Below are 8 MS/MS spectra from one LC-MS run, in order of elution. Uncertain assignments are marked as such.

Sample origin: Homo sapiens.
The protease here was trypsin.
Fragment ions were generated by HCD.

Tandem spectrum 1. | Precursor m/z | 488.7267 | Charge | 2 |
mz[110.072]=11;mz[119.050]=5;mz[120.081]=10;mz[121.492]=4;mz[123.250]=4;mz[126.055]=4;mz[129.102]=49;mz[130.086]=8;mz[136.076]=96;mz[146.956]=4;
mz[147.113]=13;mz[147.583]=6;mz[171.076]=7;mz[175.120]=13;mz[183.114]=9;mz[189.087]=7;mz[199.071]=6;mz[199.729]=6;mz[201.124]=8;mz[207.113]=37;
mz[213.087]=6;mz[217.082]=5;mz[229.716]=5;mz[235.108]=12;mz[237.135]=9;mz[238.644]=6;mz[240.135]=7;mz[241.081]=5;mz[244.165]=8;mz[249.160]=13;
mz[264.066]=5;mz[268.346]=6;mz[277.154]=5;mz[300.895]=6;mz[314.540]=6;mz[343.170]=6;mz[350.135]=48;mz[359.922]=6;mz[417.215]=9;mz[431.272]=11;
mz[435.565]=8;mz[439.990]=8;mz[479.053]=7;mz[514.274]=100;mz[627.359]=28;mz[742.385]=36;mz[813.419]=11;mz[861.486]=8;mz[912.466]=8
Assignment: YADLSHN(+0.98)R (prob. 80%)
Peaks accounted for: 110.072 -> H immonium, 136.076 -> Y immonium, 175.120 -> y1, 207.113 -> a2, 235.108 -> b2, 350.135 -> b3

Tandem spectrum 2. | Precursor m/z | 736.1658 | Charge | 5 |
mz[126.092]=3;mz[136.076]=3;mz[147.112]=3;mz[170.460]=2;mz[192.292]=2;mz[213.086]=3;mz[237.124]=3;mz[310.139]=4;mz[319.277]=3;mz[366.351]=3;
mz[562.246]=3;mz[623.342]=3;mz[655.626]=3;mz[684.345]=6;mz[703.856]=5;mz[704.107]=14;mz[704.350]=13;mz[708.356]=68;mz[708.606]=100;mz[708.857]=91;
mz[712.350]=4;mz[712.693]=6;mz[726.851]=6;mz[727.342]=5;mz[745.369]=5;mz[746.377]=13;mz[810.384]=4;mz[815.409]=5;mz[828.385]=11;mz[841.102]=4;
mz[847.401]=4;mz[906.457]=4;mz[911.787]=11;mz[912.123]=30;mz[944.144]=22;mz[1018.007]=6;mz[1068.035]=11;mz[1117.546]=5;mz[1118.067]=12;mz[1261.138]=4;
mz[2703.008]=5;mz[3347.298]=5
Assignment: (+43.01)-GGSGGKTTGTPPDSSLVTYELHSRPEQDKFSQAAK (prob. 60%)
Peaks accounted for: 136.076 -> Y immonium, 147.112 -> y1, 712.350 -> y18^3, 745.369 -> y19^3, 746.377 -> y13^2, 810.384 -> b24^3, 841.102 -> y22^3, 847.401 -> b10, 911.787 -> y24^3, 912.123 -> y24^3+i, 944.144 -> y25^3, 1068.035 -> y18^2, 1117.546 -> y19^2, 1261.138 -> y22^2

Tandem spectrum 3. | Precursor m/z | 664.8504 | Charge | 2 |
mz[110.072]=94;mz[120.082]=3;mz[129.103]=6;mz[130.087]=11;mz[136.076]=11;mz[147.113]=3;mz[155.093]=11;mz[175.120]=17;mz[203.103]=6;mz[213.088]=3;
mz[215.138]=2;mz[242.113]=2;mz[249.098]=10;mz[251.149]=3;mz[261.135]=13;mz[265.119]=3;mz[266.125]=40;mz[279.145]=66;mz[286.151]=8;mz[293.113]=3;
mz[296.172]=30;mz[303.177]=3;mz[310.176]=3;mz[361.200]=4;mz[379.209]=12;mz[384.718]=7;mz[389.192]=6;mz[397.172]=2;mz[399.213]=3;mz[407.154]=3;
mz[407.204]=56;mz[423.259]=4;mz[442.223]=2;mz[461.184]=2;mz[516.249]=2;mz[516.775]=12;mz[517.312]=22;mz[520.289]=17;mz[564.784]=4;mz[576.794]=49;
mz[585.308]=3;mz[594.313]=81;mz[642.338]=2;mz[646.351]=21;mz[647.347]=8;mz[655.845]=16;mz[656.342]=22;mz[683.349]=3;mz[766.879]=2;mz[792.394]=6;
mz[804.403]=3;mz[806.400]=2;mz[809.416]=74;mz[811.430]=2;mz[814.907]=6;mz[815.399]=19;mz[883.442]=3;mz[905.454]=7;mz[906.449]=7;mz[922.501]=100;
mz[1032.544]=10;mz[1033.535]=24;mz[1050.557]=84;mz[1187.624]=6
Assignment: (+42.01)-VHQLYETIQR (prob. 99%)
Peaks accounted for: 110.072 -> H immonium, 136.076 -> Y immonium, 175.120 -> y1, 215.138 -> int TI, 251.149 -> a2, 261.135 -> b2-H2O, 265.119 -> int YE-CO, 266.125 -> int HQ, 279.145 -> b2, 286.151 -> y2-NH3, 293.113 -> int YE, 303.177 -> y2, 379.209 -> a3, 389.192 -> b3-H2O, 407.204 -> b3, 516.775 -> y8-H2O^2, 517.312 -> y4, 520.289 -> b4, 585.308 -> y9-H2O^2, 594.313 -> y9^2, 646.351 -> y5, 655.845 -> parent-H2O^2, 656.342 -> parent-NH3^2, 683.349 -> b5, 792.394 -> y6-NH3, 809.416 -> y6, 922.501 -> y7, 1032.544 -> y8-H2O, 1033.535 -> y8-NH3, 1050.557 -> y8, 1187.624 -> y9

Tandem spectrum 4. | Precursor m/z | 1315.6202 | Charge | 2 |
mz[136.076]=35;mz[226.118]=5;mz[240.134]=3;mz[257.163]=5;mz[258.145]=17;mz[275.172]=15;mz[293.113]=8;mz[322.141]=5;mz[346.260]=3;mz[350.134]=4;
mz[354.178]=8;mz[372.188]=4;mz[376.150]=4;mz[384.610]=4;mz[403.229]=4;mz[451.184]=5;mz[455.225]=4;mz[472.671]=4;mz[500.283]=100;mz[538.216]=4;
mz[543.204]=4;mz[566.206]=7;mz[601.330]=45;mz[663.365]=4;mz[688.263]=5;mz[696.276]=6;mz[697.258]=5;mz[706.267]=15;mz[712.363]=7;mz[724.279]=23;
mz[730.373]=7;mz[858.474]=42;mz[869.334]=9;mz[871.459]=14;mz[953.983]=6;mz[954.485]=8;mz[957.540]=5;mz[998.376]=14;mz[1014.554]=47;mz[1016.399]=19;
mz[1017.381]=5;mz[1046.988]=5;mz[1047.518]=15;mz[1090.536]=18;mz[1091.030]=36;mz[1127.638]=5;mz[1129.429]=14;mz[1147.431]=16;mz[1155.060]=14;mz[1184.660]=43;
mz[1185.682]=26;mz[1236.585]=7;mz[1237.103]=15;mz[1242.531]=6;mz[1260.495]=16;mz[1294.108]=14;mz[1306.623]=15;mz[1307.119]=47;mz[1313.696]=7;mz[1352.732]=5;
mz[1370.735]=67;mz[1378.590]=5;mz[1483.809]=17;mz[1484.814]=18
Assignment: TGYESGEYEMLGEGLGVKETPQQK (prob. 99%)
Peaks accounted for: 136.076 -> Y immonium, 226.118 -> int PQ, 257.163 -> y2-H2O, 258.145 -> y2-NH3, 275.172 -> y2, 293.113 -> int YE, 322.141 -> b3, 350.134 -> int GYE, 354.178 -> int PQQ, 403.229 -> y3, 451.184 -> b4, 455.225 -> int TPQQ, 500.283 -> y4, 538.216 -> b5, 601.330 -> y5, 706.267 -> b7-H2O, 712.363 -> y6-H2O, 724.279 -> b7, 730.373 -> y6, 858.474 -> y7, 869.334 -> b8-H2O, 953.983 -> y17^2, 954.485 -> y17^2+i, 957.540 -> y8, 998.376 -> b9-H2O, 1014.554 -> y9, 1016.399 -> b9, 1090.536 -> y20^2, 1091.030 -> y20^2+i, 1127.638 -> y10, 1129.429 -> b10-H2O, 1147.431 -> b10, 1155.060 -> y21^2, 1184.660 -> y11, 1236.585 -> y22^2, 1260.495 -> b11, 1306.623 -> parent-H2O^2, 1307.119 -> parent-NH3^2, 1313.696 -> y12, 1352.732 -> y13-H2O, 1370.735 -> y13, 1483.809 -> y14, 1484.814 -> y14+i

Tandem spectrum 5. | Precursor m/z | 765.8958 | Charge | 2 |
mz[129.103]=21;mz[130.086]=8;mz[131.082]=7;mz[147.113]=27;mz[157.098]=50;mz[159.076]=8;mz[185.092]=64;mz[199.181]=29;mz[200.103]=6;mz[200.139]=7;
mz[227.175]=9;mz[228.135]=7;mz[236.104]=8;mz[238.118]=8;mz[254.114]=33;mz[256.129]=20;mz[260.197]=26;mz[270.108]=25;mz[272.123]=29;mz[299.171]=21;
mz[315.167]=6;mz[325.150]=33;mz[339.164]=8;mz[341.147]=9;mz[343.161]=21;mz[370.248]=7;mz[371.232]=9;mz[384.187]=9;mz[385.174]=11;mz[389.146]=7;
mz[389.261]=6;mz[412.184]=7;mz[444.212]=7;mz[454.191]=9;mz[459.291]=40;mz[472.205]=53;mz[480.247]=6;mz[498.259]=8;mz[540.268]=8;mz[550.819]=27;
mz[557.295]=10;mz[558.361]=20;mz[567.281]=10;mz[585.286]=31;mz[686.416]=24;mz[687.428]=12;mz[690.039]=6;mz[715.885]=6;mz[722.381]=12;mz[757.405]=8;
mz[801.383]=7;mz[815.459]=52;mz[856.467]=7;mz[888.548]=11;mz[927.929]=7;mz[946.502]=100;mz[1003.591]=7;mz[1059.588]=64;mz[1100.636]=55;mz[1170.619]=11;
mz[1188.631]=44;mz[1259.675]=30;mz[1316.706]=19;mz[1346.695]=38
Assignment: SPSAQ(+0.98)LMEQVAQLK (prob. 99%)
Peaks accounted for: 129.103 -> y1-H2O, 130.086 -> y1-NH3, 131.082 -> int SA-CO, 147.113 -> y1, 157.098 -> a2, 159.076 -> int SA, 185.092 -> b2, 200.103 -> int AQ, 200.139 -> int QV-CO, 228.135 -> int QV, 238.118 -> int PSA-H2O, 254.114 -> b3-H2O, 256.129 -> int PSA, 260.197 -> y2, 272.123 -> b3, 299.171 -> int QVA, 315.167 -> a4, 325.150 -> b4-H2O, 343.161 -> b4, 371.232 -> y3-NH3, 385.174 -> int PSAQ(+0.98), 389.146 -> int MEQ, 444.212 -> a5, 454.191 -> b5-H2O, 459.291 -> y4, 472.205 -> b5, 498.259 -> int PSAQ(+0.98)L, 557.295 -> a6, 558.361 -> y5, 567.281 -> b6-H2O, 585.286 -> b6, 686.416 -> y6, 722.381 -> y13^2, 815.459 -> y7, 946.502 -> y8, 1059.588 -> y9, 1170.619 -> y10-H2O, 1188.631 -> y10, 1259.675 -> y11, 1346.695 -> y12

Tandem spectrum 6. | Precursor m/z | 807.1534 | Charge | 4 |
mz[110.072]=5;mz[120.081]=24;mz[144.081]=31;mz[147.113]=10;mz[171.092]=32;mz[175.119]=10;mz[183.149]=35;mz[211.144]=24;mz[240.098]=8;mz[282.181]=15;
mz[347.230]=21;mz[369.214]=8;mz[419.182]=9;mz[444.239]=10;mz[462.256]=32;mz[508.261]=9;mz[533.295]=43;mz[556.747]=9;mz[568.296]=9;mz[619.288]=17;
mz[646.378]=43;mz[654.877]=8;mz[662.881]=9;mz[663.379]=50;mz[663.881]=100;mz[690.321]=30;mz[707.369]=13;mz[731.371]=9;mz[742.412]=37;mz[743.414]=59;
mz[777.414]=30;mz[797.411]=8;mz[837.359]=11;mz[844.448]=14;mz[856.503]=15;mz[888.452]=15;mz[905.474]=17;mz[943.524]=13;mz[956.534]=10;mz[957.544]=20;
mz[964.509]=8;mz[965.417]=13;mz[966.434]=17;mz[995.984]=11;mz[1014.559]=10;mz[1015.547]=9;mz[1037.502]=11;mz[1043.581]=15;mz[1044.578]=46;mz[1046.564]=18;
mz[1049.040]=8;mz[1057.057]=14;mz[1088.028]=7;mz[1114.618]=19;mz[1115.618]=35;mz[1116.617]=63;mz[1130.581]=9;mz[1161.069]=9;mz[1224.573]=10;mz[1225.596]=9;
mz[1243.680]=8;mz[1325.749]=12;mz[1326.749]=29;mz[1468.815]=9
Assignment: QLHEQAMQFGQLLTHLDTTQQMIAN(+0.98)SLK (prob. 90%)
Peaks accounted for: 110.072 -> H immonium, 120.081 -> F immonium, 147.113 -> y1, 347.230 -> y3, 444.239 -> y4-H2O, 462.256 -> y4, 508.261 -> b4, 533.295 -> y5, 619.288 -> b5-NH3, 646.378 -> y6, 690.321 -> b6-NH3, 777.414 -> y7, 888.452 -> y8-NH3, 905.474 -> y8, 964.509 -> y17^2, 966.434 -> b8, 995.984 -> b17^2, 1037.502 -> b18-H2O^2, 1057.057 -> y19^2, 1088.028 -> b19-H2O^2, 1130.581 -> y20^2, 1161.069 -> b20^2

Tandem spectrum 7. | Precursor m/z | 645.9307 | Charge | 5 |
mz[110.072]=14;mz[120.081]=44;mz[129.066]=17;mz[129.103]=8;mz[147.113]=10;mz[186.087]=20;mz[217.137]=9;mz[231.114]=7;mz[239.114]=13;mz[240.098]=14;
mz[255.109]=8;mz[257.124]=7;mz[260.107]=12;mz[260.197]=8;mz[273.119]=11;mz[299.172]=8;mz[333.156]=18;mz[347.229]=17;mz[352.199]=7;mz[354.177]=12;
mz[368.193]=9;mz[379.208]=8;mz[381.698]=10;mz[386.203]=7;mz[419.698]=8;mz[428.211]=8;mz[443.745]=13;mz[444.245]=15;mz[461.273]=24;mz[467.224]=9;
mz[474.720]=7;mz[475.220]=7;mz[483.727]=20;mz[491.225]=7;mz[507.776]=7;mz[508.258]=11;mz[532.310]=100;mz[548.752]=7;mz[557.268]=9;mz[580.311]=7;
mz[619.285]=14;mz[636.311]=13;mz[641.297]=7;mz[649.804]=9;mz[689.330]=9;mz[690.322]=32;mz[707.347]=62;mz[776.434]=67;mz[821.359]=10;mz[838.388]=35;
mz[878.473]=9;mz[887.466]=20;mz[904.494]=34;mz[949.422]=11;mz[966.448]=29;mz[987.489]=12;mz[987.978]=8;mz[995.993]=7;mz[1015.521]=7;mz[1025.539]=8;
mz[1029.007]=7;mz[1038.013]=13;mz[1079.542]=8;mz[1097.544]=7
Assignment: QLHEQAMQFGQLLTHLDTTQQMIANSLK picked at isotope +1 (prob. 90%)
Peaks accounted for: 110.072 -> H immonium, 120.081 -> F immonium, 129.103 -> y1-H2O, 147.113 -> y1, 186.087 -> int GQ, 239.114 -> int TH, 255.109 -> int ANS-H2O, 257.124 -> int QQ, 260.107 -> int MQ, 260.197 -> y2, 273.119 -> int ANS, 299.172 -> int GQL, 333.156 -> int QFG, 347.229 -> y3, 352.199 -> int LTH, 354.177 -> b6^2, 379.208 -> b3, 386.203 -> int IANS, 419.698 -> b7^2, 443.745 -> y8-H2O^2, 444.245 -> y4-NH3, 461.273 -> y4, 467.224 -> int THLD, 474.720 -> b8-H2O^2, 475.220 -> b8-H2O^2+i, 483.727 -> b8^2, 491.225 -> b4-NH3, 507.776 -> y9-H2O^2, 532.310 -> y5, 548.752 -> b9-NH3^2, 619.285 -> b5-NH3, 636.311 -> b5, 649.804 -> b11^2, 689.330 -> b6-H2O, 690.322 -> b6-NH3, 707.347 -> b6, 776.434 -> y7, 821.359 -> b7-NH3, 838.388 -> b7, 887.466 -> y8-NH3, 904.494 -> y8, 949.422 -> b8-NH3, 966.448 -> b8, 987.489 -> b17-NH3^2, 995.993 -> b17^2, 1015.521 -> y9-NH3, 1038.013 -> b18-NH3^2

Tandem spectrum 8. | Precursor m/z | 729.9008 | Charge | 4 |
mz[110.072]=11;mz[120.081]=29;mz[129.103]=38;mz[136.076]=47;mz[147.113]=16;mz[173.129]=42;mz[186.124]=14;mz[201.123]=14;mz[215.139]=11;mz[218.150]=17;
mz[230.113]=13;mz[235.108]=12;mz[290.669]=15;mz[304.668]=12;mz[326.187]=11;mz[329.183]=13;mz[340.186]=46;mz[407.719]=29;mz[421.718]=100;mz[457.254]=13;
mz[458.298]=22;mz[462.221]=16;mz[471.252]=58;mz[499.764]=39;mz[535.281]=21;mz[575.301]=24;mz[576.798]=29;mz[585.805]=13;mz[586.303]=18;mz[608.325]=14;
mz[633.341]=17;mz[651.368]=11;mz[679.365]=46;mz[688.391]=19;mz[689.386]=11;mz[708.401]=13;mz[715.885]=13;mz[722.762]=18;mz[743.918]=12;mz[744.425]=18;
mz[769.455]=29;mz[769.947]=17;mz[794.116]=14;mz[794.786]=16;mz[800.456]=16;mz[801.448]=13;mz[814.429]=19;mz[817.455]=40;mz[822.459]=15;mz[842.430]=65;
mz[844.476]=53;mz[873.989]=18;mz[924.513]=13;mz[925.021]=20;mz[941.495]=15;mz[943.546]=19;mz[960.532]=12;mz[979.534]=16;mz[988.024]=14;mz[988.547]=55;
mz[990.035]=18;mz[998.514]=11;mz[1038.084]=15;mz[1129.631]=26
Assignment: GHRGTVAYVGATLFATGKWVGVILDEAK (prob. 99%)
Peaks accounted for: 110.072 -> H immonium, 120.081 -> F immonium, 129.103 -> y1-H2O, 136.076 -> Y immonium, 147.113 -> y1, 186.124 -> int GK, 201.123 -> y2-NH3, 215.139 -> int TL, 218.150 -> y2, 230.113 -> int GAT, 235.108 -> int AY, 304.668 -> b6^2, 329.183 -> y3-H2O, 340.186 -> b7^2, 421.718 -> b8^2, 462.221 -> y4, 471.252 -> b9^2, 499.764 -> b10^2, 535.281 -> b11^2, 575.301 -> y5, 576.798 -> b12-H2O^2, 585.805 -> b12^2, 586.303 -> b12^2+i, 608.325 -> b6, 633.341 -> b13-H2O^2, 651.368 -> a7, 679.365 -> b7, 688.391 -> y6, 708.401 -> y13^2, 715.885 -> b14^2, 743.918 -> y14^2, 744.425 -> y14^2+i, 769.455 -> y7-H2O, 814.429 -> a8, 817.455 -> y15^2, 842.430 -> b8, 844.476 -> y8, 873.989 -> y16^2, 924.513 -> y17^2, 925.021 -> y17^2+i, 941.495 -> b9, 943.546 -> y9, 979.534 -> y19-H2O^2, 988.547 -> y19^2, 998.514 -> b10, 1038.084 -> y20^2, 1129.631 -> y10